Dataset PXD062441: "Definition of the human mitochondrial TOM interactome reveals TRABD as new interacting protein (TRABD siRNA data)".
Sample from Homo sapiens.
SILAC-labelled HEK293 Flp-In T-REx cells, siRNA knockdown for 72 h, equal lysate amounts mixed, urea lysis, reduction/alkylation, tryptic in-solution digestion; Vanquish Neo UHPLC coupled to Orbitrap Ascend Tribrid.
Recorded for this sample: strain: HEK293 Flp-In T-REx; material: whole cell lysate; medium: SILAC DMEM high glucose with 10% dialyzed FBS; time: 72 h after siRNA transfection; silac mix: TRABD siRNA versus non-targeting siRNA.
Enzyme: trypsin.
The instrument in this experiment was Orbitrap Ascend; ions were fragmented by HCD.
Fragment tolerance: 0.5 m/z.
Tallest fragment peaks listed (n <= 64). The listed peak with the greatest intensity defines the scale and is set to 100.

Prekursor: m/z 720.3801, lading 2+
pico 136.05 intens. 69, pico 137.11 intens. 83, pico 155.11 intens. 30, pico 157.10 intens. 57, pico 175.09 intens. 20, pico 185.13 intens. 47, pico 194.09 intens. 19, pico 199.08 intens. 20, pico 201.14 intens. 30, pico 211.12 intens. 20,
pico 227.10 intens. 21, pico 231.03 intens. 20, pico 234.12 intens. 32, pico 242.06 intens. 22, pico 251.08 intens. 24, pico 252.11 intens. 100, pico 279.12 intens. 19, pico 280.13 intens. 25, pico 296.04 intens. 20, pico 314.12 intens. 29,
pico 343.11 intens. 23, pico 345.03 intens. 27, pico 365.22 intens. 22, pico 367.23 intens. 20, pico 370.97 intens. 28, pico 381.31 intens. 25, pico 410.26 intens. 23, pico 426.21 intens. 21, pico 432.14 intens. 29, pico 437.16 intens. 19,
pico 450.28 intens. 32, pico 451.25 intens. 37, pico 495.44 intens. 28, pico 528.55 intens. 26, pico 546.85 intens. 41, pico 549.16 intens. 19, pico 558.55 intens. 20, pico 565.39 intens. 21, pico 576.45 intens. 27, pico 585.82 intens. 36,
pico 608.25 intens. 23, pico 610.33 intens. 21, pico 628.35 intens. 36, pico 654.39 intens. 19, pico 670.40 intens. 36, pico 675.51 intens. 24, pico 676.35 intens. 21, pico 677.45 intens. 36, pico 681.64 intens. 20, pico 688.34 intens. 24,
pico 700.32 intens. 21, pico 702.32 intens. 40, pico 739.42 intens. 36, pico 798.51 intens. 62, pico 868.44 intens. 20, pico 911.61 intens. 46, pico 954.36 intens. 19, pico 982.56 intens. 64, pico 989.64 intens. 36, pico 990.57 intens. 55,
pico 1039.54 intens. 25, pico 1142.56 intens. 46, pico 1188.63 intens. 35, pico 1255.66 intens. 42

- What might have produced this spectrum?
  AILC(+57.02)AIQNLEER(+10.01) [99%]

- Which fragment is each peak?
  982.56 y8; 798.51 y6; 157.10 a2; 185.13 y1 or b2; 911.61 y7; 1142.56 y9; 1255.66 y10; 670.40 y5; 628.35 y10^2; 314.12 y2; 280.13 b3-H2O; 426.21 y3-NH3

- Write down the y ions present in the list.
  y2, y5, y6, y7, y8, y9 and y10.

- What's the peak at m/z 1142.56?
  The peak at m/z 1142.56 is the ion y9, which here means the last 9 residues (CAIQNLEER), charge 1+.

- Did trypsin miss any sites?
  Count: 0.

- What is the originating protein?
  Midasin (MDN1, Q9NU22), residues 4514 to 4525.